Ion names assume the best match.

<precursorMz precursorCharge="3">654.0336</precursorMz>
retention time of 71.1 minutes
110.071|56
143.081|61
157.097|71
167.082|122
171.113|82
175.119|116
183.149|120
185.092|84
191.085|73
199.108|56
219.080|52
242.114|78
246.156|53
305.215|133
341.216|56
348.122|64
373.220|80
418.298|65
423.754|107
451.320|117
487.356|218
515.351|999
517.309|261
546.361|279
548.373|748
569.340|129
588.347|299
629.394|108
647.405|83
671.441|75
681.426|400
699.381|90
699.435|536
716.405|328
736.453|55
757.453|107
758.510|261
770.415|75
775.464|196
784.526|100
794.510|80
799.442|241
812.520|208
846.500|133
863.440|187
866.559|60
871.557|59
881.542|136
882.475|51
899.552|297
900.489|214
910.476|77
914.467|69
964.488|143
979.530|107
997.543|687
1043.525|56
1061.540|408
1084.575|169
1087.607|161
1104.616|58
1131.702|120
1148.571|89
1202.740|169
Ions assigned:
int PS-CO: 157.097
int PS-H2O: 167.082
int PT-CO: 171.113
y1: 175.119
int PS: 185.092
int PT: 199.108
y2: 246.156
whole tag: 305.215
a2: 487.356
b2: 515.351
y5: 517.309
y6: 588.347
a4: 671.441
b4-H2O: 681.426
y7-NH3: 699.381
b4: 699.435
y7: 716.405
a5: 784.526
b5-H2O: 794.510
y8-CH4SO: 799.442
b5: 812.520
y8: 863.440
a6: 871.557
b6-H2O: 881.542
b6: 899.552
y9-CH4SO: 900.489
y9: 964.488
y10-CH4SO: 997.543
y10-H2O: 1043.525
y10: 1061.540
y11-CH4SO: 1084.575
y11: 1148.571
Candidates:
1) (tmtpro)-PLPSLSPTM(ox)QAGTIAR 0.99
Modifications: a TMTpro tag on the N-terminus and oxidation on M9
Elemental formula: C79[13C]7H147N21[15N]2O26S
Theoretical neutral mass: 1959.0784 Da
Error: +0.3 ppm
Intensity explained: 64%
Bond coverage: 11 of 15
Protein: Dihydrolipoyllysine-residue acetyltransferase component of pyruvate dehydrogenase complex, mitochondrial (Dlat, P08461)
Residues: 86-101
Species: Rattus norvegicus
Specificity: one end was not made by the enzyme

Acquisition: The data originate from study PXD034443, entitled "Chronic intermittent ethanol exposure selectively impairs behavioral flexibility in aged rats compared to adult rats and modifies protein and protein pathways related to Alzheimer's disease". Species of origin: Rattus norvegicus. Experimental condition: material: hippocampus; time: young adult (8 weeks old at start); tmt mix: ethanol gavage and water gavage rats; fraction: 12. Proteins were digested with trypsin. Tandem mass spectra were obtained on Q Exactive HF.